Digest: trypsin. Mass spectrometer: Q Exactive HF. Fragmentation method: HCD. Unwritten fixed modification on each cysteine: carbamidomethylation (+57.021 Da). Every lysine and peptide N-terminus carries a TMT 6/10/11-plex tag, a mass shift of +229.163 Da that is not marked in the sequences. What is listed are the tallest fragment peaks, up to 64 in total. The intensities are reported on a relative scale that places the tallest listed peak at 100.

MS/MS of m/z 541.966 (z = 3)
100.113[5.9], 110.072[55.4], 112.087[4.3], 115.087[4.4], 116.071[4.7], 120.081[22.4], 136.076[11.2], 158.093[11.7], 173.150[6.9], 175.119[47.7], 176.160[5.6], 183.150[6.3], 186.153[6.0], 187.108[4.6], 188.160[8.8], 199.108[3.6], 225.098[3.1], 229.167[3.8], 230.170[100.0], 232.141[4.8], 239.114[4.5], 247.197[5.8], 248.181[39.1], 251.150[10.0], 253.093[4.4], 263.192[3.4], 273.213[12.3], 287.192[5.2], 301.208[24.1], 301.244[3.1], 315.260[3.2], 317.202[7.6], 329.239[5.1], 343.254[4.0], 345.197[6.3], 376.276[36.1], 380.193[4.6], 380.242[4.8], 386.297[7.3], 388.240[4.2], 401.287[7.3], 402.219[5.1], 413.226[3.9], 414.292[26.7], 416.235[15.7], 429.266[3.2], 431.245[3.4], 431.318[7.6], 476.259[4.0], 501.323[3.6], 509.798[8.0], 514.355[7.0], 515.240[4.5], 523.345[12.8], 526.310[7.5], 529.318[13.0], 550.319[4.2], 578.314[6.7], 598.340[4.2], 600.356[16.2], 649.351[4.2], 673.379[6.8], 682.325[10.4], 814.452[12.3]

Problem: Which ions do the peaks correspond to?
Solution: y1+ 175.119, y3+ 413.226, y4+ 526.310, y5+ 673.379, b1+ 287.192, b2+ 416.235, b3+ 529.318, b4+ 600.356, b6+ 814.452, b7++ 476.259, y1-NH3+ 158.093, a2+ 388.240, a3+ 501.323, imm(H) 110.072, imm(R-NH3) 112.087, imm(F) 120.081, tag ion 230.170

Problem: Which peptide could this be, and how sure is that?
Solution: GEIAVDHFITHR (99%)

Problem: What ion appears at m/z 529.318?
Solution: That's b3+ at m/z 529.318, in other words the first 3 residues (GEI), charge 1+.